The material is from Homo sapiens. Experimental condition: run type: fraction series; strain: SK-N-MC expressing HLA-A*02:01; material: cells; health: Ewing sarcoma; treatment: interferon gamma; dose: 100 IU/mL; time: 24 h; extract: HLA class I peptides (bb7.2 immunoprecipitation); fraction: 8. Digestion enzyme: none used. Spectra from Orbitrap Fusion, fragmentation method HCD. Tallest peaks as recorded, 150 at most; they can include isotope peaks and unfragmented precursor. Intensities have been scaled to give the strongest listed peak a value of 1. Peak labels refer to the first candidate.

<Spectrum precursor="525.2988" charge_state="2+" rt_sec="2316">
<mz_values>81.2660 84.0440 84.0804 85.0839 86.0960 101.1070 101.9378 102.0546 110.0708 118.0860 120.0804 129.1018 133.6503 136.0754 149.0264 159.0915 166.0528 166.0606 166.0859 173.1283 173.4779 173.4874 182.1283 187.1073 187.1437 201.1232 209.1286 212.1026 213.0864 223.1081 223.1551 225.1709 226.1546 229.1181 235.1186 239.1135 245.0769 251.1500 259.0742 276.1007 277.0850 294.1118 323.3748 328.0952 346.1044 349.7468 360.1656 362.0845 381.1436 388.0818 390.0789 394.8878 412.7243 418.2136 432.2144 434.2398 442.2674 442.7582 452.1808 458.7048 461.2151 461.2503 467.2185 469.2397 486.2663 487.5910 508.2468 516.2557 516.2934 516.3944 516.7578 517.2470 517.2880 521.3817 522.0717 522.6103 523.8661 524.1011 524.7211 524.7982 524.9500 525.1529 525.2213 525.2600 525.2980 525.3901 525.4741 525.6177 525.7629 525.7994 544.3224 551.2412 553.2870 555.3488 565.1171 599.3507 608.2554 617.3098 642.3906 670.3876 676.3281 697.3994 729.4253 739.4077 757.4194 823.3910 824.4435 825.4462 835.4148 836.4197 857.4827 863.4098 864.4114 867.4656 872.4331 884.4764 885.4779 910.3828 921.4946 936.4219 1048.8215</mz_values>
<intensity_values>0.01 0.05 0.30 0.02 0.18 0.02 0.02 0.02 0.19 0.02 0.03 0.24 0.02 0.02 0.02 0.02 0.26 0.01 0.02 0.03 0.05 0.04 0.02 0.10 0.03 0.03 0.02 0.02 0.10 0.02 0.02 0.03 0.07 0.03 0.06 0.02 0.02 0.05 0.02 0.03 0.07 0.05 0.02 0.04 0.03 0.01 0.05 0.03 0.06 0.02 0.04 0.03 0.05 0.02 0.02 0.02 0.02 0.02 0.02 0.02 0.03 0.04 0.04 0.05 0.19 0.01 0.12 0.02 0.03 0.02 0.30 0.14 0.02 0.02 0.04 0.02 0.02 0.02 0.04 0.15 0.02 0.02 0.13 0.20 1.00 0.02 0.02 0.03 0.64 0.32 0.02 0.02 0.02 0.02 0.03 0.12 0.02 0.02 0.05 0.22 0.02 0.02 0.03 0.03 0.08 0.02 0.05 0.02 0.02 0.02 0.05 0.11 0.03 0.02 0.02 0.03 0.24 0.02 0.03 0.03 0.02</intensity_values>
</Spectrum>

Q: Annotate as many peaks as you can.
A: 166.0859 y1 +F | 223.1081 y2 +G | 360.1656 y3 +H | 461.2151 y4 +T | 824.4435 y7 +HLI | 412.7243 y7++ | 921.4946 y8 +P | 461.2503 y8++ | 226.1546 b2 +KP | 442.7582 b8++ | 209.1286 b2-NH3 | 434.2398 b8-NH3++ | 101.1070 a1 | 516.2934 p-H2O++ | 525.2980 p++ | 84.0804 imm. K-NH3 | 86.0960 imm. L/I | 110.0708 imm. H | 120.0804 imm. F | 85.0839 imm. K-NH3 isotope | 825.4462 y7 isotope

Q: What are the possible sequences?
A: KPHLITHGF
Posterior probability: 99%

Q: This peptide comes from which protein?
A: U3 small nucleolar ribonucleoprotein protein IMP4 (IMP4, Q96G21), residues 183 to 191.